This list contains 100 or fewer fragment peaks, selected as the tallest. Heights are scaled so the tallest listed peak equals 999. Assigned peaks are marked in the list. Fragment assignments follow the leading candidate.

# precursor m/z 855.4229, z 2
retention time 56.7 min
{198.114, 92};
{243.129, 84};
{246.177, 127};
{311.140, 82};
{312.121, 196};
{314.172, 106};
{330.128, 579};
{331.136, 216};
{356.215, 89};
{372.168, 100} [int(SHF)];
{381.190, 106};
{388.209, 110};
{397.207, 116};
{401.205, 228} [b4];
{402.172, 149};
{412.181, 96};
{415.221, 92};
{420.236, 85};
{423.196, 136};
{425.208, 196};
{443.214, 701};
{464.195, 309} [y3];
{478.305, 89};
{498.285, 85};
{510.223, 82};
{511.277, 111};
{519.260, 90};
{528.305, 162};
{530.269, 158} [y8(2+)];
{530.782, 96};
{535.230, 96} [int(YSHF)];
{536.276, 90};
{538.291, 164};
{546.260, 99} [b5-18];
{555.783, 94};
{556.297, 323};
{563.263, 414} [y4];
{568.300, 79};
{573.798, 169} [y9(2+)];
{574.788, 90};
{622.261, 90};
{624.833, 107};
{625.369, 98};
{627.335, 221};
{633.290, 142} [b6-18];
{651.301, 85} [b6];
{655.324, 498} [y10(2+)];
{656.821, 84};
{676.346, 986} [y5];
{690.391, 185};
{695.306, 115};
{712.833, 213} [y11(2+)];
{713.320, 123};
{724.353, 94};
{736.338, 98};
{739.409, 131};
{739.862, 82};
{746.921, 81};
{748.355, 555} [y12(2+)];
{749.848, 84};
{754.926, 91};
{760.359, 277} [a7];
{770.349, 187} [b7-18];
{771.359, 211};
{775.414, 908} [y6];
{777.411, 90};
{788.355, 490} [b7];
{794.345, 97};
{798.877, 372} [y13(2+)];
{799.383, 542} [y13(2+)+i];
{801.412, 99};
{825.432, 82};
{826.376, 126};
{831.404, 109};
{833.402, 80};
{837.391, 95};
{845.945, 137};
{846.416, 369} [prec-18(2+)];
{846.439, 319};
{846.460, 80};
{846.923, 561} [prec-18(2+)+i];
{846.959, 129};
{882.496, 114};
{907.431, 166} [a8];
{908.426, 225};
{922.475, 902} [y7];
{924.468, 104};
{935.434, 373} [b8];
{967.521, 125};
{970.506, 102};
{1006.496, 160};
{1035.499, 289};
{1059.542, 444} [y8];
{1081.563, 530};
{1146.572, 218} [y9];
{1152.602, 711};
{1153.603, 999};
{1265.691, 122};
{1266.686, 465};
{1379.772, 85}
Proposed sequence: ITADYSHFVLVC[+57.0215]ER - 99%
Modifications: carbamidomethylation on C12 | Calculated monoisotopic mass: 1708.8243 Da | Backbone bonds with an ion: 11 of 13 | Precursor neutral mass: 1708.831 Da

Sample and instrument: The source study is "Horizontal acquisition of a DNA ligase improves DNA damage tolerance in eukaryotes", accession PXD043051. The sample material stems from Adineta vaga. Sample details: material: whole animal soluble protein extract. Digestion protease: trypsin. Instrument for these spectra: timsTOF Pro.